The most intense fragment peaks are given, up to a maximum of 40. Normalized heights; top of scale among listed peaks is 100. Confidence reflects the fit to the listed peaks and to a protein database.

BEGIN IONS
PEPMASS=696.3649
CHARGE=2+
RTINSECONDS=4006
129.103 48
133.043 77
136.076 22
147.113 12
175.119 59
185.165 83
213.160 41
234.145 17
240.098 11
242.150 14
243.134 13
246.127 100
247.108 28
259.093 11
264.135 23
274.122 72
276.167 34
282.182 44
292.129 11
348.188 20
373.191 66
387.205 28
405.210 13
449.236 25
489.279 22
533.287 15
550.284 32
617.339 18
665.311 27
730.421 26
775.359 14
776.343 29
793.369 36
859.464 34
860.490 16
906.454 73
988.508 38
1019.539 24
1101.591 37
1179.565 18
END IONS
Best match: VLC[Carbamidomethyl]IIQDTTNSK (99%)
Mods: carbamidomethylation on C3; Chemical formula: C58H102N16O21S; Calculated mass: 1390.7126 Da; Precursor error: +1.9 ppm; Cleavages seen: 10 of 11; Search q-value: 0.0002; Source protein: Ubiquitin carboxyl-terminal hydrolase 47 (Usp47, Q8BY87); Order not shown by the fragments: V1-L2
Peak annotations:
- y1, 147.113
- y2, 234.145
- y3, 348.188
- y4, 449.236
- y5, 550.284
- y6, 665.311
- y7, 793.369
- y8, 906.454
- y9, 1019.539
- y10, 1179.565
- b2, 213.160
- b3, 373.191
- y1-H2O, 129.103
- y7-H2O, 775.359
- y7-NH3, 776.343
- a2, 185.165
- int(LC[Carbamidomethyl]I), 387.205
- imm. C(cam), 133.043

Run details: Derived from Mus musculus. Conditions of this sample: strain: C57BL/6J; material: isolated lung alveolar type 2 cells; genotype: wild type (WT/CreERT). Proteolytic enzyme: trypsin. Recorded with HCD fragmentation (instrument: Q Exactive HF).